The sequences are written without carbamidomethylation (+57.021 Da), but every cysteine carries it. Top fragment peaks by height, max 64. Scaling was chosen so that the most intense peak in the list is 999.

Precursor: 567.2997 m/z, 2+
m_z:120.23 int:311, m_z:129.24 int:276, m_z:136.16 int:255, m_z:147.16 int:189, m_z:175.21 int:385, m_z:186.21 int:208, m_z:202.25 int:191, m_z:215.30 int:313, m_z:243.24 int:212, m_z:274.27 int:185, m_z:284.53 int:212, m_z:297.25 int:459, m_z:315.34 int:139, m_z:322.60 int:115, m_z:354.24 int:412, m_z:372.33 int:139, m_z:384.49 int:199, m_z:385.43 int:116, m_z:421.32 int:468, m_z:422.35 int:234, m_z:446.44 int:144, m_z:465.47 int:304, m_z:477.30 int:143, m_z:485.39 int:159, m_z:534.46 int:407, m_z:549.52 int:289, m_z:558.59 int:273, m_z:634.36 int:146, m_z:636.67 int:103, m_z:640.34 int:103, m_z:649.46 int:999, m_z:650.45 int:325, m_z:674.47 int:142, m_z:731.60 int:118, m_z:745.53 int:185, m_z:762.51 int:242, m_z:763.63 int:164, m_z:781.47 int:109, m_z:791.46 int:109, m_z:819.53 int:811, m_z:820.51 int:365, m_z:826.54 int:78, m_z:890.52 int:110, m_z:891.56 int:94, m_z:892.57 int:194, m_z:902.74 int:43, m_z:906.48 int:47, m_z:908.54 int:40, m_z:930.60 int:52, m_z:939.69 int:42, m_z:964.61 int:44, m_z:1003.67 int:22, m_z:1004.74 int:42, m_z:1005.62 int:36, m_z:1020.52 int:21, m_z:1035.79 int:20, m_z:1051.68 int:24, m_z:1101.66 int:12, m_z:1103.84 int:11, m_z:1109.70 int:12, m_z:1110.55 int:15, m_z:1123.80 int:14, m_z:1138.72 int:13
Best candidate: EGQGLDIFVR
Probability: 99%
Next best: none found
PTMs: none
Mass error: -2.5 ppm
Intensity explained: 57%
Backbone bonds with an ion: 8 of 9
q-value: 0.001
Observed mass: 1132.585 Da
Residues the ladder does not order: G2-Q3
Peak labels: 120.23 F immonium; 175.21 y1; 274.27 y2; 297.25 b3-H2O; 315.34 b3; 354.24 b4-H2O; 372.33 b4; 421.32 y3; 465.47 y8-H2O²⁺; 485.39 b5; 534.46 y4; 558.59 p-H2O²⁺; 649.46 y5; 650.45 y5+i; 745.53 y6-NH3; 762.51 y6; 819.53 y7; 820.51 y7+i; 930.60 y8-NH3; 1004.74 y9

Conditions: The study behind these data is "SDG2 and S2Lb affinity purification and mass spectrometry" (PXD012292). The analysed material came from Arabidopsis thaliana. Affinity purification-mass spectrometry was used to identify proteins interacting with the Arabidopsis histone H3K4 methyltransferase SDG2 and the COMPASS-like subunit S2Lb. Immunoprecipitates from myc-SDG2 and S2Lb-GFP expressing seedlings were compared with wild-type seedling controls across biological replicates. The peptides come from proteins digested with trypsin. Data were collected on Orbitrap Fusion. The fragment scans are low resolution (about ±0.5 m/z).